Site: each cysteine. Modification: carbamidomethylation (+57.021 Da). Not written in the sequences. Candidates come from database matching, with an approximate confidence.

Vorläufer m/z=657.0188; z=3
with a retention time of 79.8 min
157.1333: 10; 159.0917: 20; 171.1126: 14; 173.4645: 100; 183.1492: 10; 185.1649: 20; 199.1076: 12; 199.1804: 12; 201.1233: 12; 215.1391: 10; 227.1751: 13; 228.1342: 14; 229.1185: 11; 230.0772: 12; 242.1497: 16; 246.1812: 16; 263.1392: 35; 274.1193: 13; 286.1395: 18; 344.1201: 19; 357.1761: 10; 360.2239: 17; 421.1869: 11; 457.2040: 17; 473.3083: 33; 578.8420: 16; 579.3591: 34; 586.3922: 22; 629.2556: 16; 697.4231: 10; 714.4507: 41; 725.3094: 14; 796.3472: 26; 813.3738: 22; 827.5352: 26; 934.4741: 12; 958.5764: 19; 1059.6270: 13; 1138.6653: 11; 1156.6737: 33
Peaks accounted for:
internal LG 171.1126
internal PT 199.1076
internal LL-CO 199.1804
internal DL-CO 201.1233
internal LL 227.1751
internal NL 228.1342
internal DL 229.1185
b3 230.0772
internal LQ 242.1497
y2 246.1812
internal LGD 286.1395
b4 344.1201
internal GDLA 357.1761
y3 360.2239
b5 457.2040
y4 473.3083
y10(2+) 578.8420
y5 586.3922
b7 629.2556
y6-NH3 697.4231
y6 714.4507
b8-NH3 725.3094
b9-NH3 796.3472
b9 813.3738
y7 827.5352
y8 958.5764
y9 1059.6270
y10-H2O 1138.6653
y10 1156.6737
Possible peptides:
- DGGNLGDLAPTMLQLLNVK (secure, 99%)
Mods: none
Chemical formula: C85H145N23O28S
Share of listed intensity explained: 65%
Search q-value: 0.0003
Measured neutral mass: 1968.035 Da
Order taken from the database: D1-G3, G6-D7, L8-A9, V18-K19

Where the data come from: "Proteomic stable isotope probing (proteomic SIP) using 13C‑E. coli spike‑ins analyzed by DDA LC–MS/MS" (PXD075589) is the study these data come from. The sample: organism: mouse gut microbiome with Escherichia coli spike-in; material: feces peptides spiked with E. coli peptides; treatment: 13C-labeled E. coli peptide spike-in; dose: 2 atom% 13C. Cleaved with trypsin. Acquisition details: instrument Orbitrap Fusion, fragmentation HCD.